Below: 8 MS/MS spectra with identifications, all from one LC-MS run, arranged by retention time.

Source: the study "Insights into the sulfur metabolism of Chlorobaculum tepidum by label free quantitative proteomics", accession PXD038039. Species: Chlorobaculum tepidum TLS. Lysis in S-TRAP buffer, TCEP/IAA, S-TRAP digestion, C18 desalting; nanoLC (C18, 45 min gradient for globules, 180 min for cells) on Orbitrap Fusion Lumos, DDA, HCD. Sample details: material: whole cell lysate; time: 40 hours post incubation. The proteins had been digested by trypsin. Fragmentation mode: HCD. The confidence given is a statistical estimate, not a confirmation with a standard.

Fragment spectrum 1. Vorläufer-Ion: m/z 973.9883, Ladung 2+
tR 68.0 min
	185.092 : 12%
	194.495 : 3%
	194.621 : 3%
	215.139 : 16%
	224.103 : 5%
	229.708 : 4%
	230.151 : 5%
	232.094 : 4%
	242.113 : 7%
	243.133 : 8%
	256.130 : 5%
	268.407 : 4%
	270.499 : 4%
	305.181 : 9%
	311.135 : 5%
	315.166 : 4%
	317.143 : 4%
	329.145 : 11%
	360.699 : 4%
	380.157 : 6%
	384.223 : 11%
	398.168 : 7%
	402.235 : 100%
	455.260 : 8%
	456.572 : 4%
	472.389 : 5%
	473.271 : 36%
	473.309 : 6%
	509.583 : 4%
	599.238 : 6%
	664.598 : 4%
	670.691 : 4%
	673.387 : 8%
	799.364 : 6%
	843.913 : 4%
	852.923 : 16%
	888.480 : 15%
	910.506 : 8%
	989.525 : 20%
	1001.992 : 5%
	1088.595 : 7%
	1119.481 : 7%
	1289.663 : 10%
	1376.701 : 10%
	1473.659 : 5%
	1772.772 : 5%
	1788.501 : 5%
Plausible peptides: {"LEPSGSSGGSVTSQSIAPGTK": 0.99}
Theoretical neutral mass: 1945.9593 Da | Intensity explained: 74% | Bond coverage: 10 of 20 | Source protein: Penicillin-binding protein 3 (ftsI, Q8KGC8) | Species: Chlorobaculum tepidum | Precursor neutral mass: 1945.962 Da
Matched peaks: 305.181: y3, 402.235: y4, 473.271: y5, 673.387: y7, 888.480: y9, 989.525: y10, 1088.595: y11, 1289.663: y14, 1376.701: y15, 852.923: y19(2+), 243.133: b2, 230.151: y2-H2O, 384.223: y4-H2O, 455.260: y5-H2O, 843.913: y19-H2O(2+), 215.139: a2, 185.092: int(PS), 224.103: int(PSG-H2O), 232.094: int(SGS), 242.113: int(PSG), 256.130: int(PGT), 317.143: int(TSQ), 329.145: int(PSGS)

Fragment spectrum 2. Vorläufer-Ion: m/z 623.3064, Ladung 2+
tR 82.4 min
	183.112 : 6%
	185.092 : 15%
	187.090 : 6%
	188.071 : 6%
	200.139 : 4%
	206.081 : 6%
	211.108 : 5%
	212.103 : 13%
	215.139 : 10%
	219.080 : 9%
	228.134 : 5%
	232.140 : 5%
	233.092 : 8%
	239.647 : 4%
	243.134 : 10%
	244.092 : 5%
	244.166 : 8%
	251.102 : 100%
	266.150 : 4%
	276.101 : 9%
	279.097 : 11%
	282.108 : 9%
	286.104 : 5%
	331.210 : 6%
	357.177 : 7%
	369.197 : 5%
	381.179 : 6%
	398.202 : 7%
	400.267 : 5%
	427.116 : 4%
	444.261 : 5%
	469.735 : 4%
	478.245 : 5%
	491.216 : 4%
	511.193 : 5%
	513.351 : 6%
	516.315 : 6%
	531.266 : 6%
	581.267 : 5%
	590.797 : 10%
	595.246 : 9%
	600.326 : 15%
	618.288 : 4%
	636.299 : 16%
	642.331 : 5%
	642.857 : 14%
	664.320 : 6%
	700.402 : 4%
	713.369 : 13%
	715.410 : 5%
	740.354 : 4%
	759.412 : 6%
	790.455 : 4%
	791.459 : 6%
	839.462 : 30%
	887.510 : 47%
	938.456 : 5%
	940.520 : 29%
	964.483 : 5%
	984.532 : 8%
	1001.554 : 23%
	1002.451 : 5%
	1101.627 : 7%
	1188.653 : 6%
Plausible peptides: {"M[Oxidation]AGMPPEVIER": 0.90}
Theoretical neutral mass: 1244.5893 Da | Intensity explained: 10% | Bond coverage: 4 of 10 | Source protein: DNA mismatch repair protein MutS (mutS, Q8KCC0) | Species: Chlorobaculum tepidum | Precursor neutral mass: 1244.598 Da
Matched peaks: 516.315: y4, 839.462: y7, 219.080: b2, 276.101: b3, 212.103: b3-CH4SO
Probable second peptide in the scan: DYSTDPSVNPNYIRPK (3+), giving 244.166: y2, 279.097: b2, 400.267: y3, 513.351: y4, 790.455: y6, 887.510: y7, 1001.554: y8

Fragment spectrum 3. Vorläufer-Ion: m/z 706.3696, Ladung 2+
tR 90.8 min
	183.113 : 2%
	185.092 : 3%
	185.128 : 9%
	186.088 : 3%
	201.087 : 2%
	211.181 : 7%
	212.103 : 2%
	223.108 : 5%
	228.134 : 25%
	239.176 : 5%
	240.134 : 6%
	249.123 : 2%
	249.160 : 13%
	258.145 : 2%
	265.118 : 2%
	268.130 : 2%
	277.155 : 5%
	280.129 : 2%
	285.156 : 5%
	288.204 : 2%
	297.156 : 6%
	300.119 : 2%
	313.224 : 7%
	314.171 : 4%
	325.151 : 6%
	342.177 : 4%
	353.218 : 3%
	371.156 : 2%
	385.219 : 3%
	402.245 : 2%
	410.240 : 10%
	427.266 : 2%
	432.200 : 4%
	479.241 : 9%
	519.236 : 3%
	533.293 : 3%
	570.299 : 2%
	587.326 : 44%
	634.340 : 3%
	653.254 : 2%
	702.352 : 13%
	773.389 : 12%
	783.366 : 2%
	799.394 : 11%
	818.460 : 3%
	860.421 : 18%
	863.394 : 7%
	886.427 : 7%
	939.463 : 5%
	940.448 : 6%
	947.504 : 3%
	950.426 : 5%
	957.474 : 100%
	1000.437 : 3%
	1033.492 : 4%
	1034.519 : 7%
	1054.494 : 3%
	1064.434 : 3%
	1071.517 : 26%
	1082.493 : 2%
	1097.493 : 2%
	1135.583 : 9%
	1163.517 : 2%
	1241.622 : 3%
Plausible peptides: {"LYTSEIATGSLEK": 0.90}
Theoretical neutral mass: 1410.7242 Da | Intensity explained: 9% | Bond coverage: 5 of 12 | Source protein: PNPLA domain-containing protein (CT1556, Q8KC70) | Species: Chlorobaculum tepidum | Precursor neutral mass: 1410.725 Da
Matched peaks: 533.293: y5, 634.340: y6, 818.460: y8, 947.504: y9, 1135.583: y11, 277.155: b2, 258.145: y2-H2O, 249.160: a2
Probable second peptide in the scan: LAEFSPEM[Oxidation]SVER (2+), giving 185.128: b2, 314.171: b3, 863.394: y7, 950.426: y8, 1097.493: y9

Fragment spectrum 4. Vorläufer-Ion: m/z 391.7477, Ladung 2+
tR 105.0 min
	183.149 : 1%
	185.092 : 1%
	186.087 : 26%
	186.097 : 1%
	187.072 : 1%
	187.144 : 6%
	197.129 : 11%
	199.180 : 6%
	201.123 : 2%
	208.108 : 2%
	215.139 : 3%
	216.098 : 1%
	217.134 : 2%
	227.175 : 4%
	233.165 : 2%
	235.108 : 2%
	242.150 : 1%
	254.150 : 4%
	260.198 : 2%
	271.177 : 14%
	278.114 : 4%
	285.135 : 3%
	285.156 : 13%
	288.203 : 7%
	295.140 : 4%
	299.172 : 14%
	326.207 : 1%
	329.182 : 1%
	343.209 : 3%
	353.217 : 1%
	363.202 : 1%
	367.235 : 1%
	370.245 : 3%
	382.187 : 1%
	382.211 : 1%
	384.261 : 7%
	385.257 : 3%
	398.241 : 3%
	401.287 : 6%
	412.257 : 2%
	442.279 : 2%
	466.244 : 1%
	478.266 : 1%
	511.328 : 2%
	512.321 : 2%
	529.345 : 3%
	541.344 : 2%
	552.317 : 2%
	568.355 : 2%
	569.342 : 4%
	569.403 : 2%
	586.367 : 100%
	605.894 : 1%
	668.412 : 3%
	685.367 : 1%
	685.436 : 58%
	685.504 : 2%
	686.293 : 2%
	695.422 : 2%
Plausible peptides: {"[Gln->pyro-Glu]-QAKAILR": 0.85, "something else": 0.15}
Theoretical neutral mass: 781.4810 Da | Intensity explained: 10% | Bond coverage: 2 of 6 | Source protein: Large ribosomal subunit protein uL22 (rplV, Q8KAH7) | Species: Chlorobaculum tepidum | Precursor neutral mass: 781.481 Da
Matched peaks: 288.203: y2, 401.287: y3, 382.211: b4, 271.177: y2-NH3, 384.261: y3-NH3, 478.266: b5-NH3

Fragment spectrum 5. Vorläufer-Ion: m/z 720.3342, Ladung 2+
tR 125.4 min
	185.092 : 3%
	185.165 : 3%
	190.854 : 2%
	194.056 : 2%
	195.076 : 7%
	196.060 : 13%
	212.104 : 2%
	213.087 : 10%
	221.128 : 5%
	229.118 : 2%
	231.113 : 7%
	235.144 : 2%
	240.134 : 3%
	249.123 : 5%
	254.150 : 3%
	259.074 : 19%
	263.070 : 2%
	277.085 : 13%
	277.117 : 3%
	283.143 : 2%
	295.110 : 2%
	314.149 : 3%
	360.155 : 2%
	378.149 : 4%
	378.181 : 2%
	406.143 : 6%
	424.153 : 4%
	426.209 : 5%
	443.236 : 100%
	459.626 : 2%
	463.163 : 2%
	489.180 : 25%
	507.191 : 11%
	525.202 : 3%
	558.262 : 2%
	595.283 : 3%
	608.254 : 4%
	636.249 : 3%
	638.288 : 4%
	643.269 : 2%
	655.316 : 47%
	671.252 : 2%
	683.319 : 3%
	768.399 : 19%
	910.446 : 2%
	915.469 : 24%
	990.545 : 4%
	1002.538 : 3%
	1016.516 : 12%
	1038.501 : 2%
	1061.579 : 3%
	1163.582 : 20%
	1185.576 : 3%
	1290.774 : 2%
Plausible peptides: {"EM[Oxidation]FTFLPDPNGR": 0.99}
Theoretical neutral mass: 1438.6551 Da | Intensity explained: 73% | Bond coverage: 7 of 11 | Source protein: Histidine--tRNA ligase (hisS, Q8KFT6) | Species: Chlorobaculum tepidum | Precursor neutral mass: 1438.654 Da
Matched peaks: 443.236: y4, 558.262: y5, 655.316: y6, 768.399: y7, 915.469: y8, 1016.516: y9, 1163.582: y10, 277.085: b2, 424.153: b3, 525.202: b4, 426.209: y4-NH3, 638.288: y6-NH3, 213.087: b2-CH4SO, 259.074: b2-H2O, 360.155: b3-CH4SO, 406.143: b3-H2O, 507.191: b4-H2O, 212.104: int(PN), 221.128: int(FT-CO), 231.113: int(FT-H2O), 249.123: int(FT), 295.110: int(M[Oxidation]F)

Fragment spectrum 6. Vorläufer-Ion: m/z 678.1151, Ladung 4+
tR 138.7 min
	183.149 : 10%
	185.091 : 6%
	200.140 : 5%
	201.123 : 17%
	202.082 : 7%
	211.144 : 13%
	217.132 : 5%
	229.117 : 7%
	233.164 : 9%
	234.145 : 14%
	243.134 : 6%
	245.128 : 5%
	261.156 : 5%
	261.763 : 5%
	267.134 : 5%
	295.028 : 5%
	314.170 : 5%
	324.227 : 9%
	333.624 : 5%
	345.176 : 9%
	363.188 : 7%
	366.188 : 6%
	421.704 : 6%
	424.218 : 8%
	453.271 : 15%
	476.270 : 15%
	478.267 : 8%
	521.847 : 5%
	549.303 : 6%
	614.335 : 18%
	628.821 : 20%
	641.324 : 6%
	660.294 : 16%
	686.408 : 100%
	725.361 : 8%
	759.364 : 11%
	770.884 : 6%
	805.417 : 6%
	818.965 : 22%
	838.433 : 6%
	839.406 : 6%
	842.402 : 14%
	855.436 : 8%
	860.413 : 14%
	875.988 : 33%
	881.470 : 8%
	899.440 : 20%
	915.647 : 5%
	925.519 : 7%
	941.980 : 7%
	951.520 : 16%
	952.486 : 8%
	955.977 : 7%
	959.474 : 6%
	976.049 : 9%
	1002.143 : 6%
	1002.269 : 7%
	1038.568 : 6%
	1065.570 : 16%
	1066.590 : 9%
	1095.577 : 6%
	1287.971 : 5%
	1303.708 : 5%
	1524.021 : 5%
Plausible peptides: {"NSSKNEVTVNPVRDEQLIPLLESK": 0.99}
Theoretical neutral mass: 2708.4345 Da | Intensity explained: 60% | Bond coverage: 13 of 23 | Source protein: ATP-dependent zinc metalloprotease FtsH (ftsH-1, Q8KG41) | Species: Chlorobaculum tepidum | Precursor neutral mass: 2708.431 Da
Matched peaks: 234.145: y2, 363.188: y3, 476.270: y4, 686.408: y6, 818.965: y14(2+), 875.988: y15(2+), 925.519: y16(2+), 976.049: y17(2+), 202.082: b2, 660.294: b6, 759.364: b7, 860.413: b8, 959.474: b9, 770.884: b14(2+), 899.440: b16(2+), 955.977: b17(2+), 345.176: y3-H2O, 842.402: b8-H2O, 421.704: b8-H2O(2+), 183.149: int(IP-CO), 201.123: int(VT), 211.144: int(IP), 229.117: int(EV), 243.134: int(LE), 324.227: int(LIP), 453.271: int(PLLE), 725.361: int(PVRDEQ)

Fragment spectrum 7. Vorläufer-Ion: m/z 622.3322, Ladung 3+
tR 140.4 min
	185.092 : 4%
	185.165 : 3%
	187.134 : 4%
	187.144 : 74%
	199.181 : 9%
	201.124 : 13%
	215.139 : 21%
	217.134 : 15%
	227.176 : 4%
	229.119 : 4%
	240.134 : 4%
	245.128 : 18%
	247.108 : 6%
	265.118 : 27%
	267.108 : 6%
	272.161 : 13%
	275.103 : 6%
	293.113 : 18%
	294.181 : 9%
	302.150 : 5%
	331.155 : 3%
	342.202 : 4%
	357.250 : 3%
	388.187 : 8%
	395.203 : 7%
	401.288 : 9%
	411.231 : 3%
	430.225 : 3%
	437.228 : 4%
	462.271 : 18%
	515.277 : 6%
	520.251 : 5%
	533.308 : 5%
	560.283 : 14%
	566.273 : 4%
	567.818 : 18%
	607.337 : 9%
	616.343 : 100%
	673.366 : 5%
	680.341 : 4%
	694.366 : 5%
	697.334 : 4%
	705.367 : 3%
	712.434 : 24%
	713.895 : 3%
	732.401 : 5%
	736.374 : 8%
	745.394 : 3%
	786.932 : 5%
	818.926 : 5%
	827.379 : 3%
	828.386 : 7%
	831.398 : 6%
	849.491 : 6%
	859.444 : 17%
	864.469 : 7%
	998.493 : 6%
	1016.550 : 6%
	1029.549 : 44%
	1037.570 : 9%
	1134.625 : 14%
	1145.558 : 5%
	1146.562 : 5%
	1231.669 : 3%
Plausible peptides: {"EYLLDPPSTHPVDLLR": 0.90}
Theoretical neutral mass: 1863.9731 Da | Intensity explained: 39% | Bond coverage: 7 of 15 | Source protein: Histidinol-phosphatase (imp, Q8KCJ1) | Species: Chlorobaculum tepidum | Precursor neutral mass: 1863.975 Da
Matched peaks: 401.288: y3, 712.434: y6, 849.491: y7, 1037.570: y9, 1134.625: y10, 567.818: y10(2+), 1231.669: y11, 616.343: y11(2+), 786.932: y14(2+), 293.113: b2, 607.337: y11-H2O(2+), 275.103: b2-H2O, 388.187: b3-H2O, 998.493: b9-H2O, 265.118: a2, 342.202: int(LLD), 520.251: int(PPSTH)

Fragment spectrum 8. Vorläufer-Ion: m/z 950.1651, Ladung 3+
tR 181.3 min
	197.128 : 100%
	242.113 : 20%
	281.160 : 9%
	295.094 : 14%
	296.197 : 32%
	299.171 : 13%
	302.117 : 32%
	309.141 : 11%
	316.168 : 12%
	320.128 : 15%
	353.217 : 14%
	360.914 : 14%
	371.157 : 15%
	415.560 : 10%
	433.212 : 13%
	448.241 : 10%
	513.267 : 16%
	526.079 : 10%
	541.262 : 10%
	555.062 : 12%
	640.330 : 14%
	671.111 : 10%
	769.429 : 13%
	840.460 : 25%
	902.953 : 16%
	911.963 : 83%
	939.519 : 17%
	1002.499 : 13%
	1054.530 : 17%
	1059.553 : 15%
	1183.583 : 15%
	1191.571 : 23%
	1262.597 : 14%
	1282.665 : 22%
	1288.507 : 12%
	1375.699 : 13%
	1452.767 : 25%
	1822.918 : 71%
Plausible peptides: {"STMIAAGVPVVPGSEGLVEDVAHAIETAK": 0.90}
Theoretical neutral mass: 2847.4688 Da | Intensity explained: 73% | Bond coverage: 11 of 28 | Source protein: Biotin carboxylase (accC, Q8KG13) | Species: Chlorobaculum tepidum | Precursor neutral mass: 2847.473 Da
Matched peaks: 448.241: y4, 769.429: y7, 840.460: y8, 939.519: y9, 1183.583: y11, 1282.665: y12, 1452.767: y14, 1822.918: y18, 911.963: y18(2+), 1059.553: y21(2+), 320.128: b3, 433.212: b4, 902.953: y18-H2O(2+), 302.117: b3-H2O, 197.128: int(VP), 242.113: int(PGS), 296.197: int(VPV), 299.171: int(AAGV), 316.168: int(MIA), 353.217: int(GVPV), 371.157: int(PGSE), 541.262: int(PGSEGL)